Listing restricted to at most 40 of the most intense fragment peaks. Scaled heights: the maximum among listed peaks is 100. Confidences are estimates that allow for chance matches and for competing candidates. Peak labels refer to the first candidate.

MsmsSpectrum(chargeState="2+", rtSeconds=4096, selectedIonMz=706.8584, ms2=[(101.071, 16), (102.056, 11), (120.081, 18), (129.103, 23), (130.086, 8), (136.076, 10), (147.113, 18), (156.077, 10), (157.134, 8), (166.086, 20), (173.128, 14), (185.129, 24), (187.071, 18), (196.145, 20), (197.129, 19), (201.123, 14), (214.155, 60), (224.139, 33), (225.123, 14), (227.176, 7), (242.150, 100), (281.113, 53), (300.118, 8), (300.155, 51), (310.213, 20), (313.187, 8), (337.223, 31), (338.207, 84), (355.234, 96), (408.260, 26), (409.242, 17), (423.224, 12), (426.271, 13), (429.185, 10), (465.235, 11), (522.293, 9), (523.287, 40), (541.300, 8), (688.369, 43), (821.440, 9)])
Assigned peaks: nothing assigned
Peptide matches: none found
Neutral mass: 1411.702 Da

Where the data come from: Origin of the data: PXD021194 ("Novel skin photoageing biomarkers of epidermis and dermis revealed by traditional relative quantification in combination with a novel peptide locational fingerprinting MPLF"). The origin of the sample is Homo sapiens. Sample details: material: skin epidermis. Proteolysis was carried out with trypsin. Fragmentation by HCD; spectra measured on Q Exactive.